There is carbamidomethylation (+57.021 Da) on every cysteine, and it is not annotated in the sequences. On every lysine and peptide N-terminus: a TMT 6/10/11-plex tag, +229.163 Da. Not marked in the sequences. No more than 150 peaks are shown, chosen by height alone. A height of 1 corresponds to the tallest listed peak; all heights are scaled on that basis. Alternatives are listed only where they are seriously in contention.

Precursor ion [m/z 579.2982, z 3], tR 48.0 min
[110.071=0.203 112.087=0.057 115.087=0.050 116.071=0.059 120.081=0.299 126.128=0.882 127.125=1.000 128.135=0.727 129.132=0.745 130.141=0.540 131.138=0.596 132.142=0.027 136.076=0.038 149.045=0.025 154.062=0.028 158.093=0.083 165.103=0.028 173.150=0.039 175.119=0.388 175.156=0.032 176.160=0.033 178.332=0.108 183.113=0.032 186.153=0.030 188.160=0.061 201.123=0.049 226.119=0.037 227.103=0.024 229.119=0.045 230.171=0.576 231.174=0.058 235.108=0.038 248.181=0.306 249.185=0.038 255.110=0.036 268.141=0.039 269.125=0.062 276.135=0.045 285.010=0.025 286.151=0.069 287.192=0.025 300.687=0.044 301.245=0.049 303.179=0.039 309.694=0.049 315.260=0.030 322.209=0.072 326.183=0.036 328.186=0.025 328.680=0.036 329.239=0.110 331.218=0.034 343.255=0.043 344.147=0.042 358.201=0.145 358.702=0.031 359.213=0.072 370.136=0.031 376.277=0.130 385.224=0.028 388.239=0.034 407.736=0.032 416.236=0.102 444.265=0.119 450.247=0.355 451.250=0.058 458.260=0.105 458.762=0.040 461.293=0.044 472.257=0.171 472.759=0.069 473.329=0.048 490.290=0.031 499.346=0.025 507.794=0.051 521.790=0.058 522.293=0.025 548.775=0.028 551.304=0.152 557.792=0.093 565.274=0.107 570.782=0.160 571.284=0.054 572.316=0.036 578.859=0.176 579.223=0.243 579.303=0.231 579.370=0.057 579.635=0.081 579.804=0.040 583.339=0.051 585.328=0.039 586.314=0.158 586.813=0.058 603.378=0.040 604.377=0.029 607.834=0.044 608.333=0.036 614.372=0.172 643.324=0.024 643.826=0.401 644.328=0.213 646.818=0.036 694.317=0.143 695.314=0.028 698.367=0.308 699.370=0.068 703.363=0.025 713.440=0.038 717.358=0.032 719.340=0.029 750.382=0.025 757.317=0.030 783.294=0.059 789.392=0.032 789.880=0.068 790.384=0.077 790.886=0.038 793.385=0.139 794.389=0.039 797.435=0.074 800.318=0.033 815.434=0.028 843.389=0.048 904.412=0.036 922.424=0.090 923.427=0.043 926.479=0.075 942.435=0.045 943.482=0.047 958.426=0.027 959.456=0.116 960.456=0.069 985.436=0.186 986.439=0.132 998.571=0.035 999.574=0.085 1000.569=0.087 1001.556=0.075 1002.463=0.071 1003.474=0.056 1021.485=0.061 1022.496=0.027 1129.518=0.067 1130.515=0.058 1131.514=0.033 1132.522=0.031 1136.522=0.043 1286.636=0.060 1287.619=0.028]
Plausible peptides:
1. VDRDVEVEDFQR (confidence 99%)
Modifications: only the fixed ones; Chemical formula: C71[13C]4H119N20[15N]O26; Calculated mass: 1734.8740 Da; Precursor mass error: -0.7 ppm; Explained intensity: 64%; Cleavages seen: 11 of 11; Organism: Homo sapiens; Precursor neutral mass: 1734.873 Da; Residues the ladder does not order: none
Assignments: [(127.125, "reporter"), (126.128, "reporter"), (129.132, "reporter"), (128.135, "reporter"), (131.138, "reporter"), (230.171, "intact tag"), (130.141, "reporter"), (643.826, "b9++"), (175.119, "y1+"), (450.247, "y3+"), (698.367, "b4-NH3+"), (120.081, "imm. F"), (579.303, "prec+++"), (644.328, "b9++ M+1"), (472.257, "b6++"), (586.314, "b8++"), (358.201, "b4++"), (694.317, "y5+"), (793.385, "y6+"), (444.265, "b2+"), (329.239, "b1+"), (565.274, "y4+"), (922.424, "y7+"), (158.093, "y1-NH3+"), (579.635, "prec+++ M+1"), (926.479, "b6-NH3+"), (797.435, "b5-NH3+"), (472.759, "b6++ M+1"), (286.151, "y2-NH3+"), (699.370, "b4-NH3+ M+1"), (1286.636, "b9+"), (231.174, "intact tag M+1"), (521.790, "b7++"), (586.813, "b8++ M+1"), (451.250, "y3+ M+1"), (112.087, "imm. R-NH3"), (583.339, "b3-NH3+"), (201.123, "VE-CO internal"), (301.245, "a1+"), (229.119, "VE internal"), (276.135, "FQ internal"), (300.687, "b3++"), (1136.522, "y9+"), (923.427, "y7+ M+1"), (344.147, "DVE internal"), (794.389, "y6+ M+1"), (303.179, "y2+"), (646.818, "y10++"), (904.412, "y7-H2O+"), (407.736, "b5++"), (717.358, "b10++"), (358.702, "b4++ M+1"), (695.314, "y5+ M+1"), (132.142, "reporter M+1"), (522.293, "b7++ M+1"), (328.186, "VEV internal")]

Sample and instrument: Sampled organism(s): Homo sapiens. The study screens proteins in lower extremity arteries from patients with type 2 diabetes and from non-diabetic controls to find therapeutic targets for diabetic vascular complications. Three diabetic and three control artery samples, obtained at amputation, were labelled with a 6-plex TMT and measured together in repeated injections. Sample details: material: lower extremity artery. Peptides were generated by digestion with trypsin. Instrument: TripleTOF 5600, HCD.